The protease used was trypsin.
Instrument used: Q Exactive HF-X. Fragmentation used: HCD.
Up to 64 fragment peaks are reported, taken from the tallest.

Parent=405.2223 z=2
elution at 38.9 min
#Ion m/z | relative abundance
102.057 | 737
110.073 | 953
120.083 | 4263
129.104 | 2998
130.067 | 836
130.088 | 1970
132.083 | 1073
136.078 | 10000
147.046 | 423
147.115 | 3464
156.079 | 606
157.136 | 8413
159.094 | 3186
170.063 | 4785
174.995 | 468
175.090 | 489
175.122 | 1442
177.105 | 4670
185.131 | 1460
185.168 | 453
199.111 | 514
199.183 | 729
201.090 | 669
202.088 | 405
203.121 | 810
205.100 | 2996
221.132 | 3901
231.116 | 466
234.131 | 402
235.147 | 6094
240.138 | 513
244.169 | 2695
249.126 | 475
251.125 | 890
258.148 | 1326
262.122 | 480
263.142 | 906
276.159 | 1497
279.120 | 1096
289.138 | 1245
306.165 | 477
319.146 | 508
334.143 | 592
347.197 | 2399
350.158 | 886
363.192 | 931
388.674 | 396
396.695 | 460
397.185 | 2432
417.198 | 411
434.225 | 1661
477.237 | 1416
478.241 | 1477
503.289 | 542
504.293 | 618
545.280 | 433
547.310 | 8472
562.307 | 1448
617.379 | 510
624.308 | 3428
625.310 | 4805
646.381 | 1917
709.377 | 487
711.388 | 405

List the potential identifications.
AIFMAEK
Confidence: 99%

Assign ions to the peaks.
102.057 E immonium; 120.083 F immonium; 129.104 y1-H2O+; 130.088 y1-NH3+; 147.115 y1+; 157.136 a2+; 185.131 b2+; 258.148 y2-H2O+; 276.159 y2+; 347.197 y3+; 350.158 int FMA; 478.241 y4+; 625.310 y5+

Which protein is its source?
N-acetyltransferase (CNY62_11580, A0A1D2KW54, Brochothrix thermosphacta), residues 47 to 53 (other genes whose proteins hold it: 1).

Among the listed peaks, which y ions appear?
y1, y2, y3, y4 and y5.

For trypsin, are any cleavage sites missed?
The peptide contains none.